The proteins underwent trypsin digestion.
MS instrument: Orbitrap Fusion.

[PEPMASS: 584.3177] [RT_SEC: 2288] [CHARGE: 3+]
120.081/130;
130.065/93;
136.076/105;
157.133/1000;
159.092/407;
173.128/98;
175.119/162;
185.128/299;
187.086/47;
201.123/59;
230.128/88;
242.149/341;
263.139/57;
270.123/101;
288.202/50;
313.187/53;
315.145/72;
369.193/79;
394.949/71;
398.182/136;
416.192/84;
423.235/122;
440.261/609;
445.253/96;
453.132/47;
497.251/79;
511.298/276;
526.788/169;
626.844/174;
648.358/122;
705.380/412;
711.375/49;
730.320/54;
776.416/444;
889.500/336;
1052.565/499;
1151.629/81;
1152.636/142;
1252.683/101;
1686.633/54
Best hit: ALGAWTVYLAGHAPPAR
Reliability: 0.99
Formula: C82H123N23O20
Calculated mass: 1749.9315 Da
Precursor error: -0.1 ppm
Explained intensity: 84%
Bonds covered: 13 of 16
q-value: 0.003
Cleavage: one end was not made by the enzyme
Order taken from the database: A1-L2, P14-A16
Ions assigned: 175.119: y_1, 440.261: y_4, 511.298: y_5, 648.358: y_6, 705.380: y_7, 776.416: y_8, 889.500: y_9, 445.253: y_9++, 1052.565: y_10, 526.788: y_10++, 1151.629: y_11, 1252.683: y_12, 626.844: y_12++, 185.128: b_2, 242.149: b_3, 313.187: b_4, 423.235: y_4-NH3, 711.375: y_13-NH3++, 157.133: a_2, 173.128: internal TV-CO, 201.123: internal TV, 263.139: internal VY, 315.145: internal GAW, 416.192: internal GAWT, 136.076: Imm-Y, 159.092: Imm-W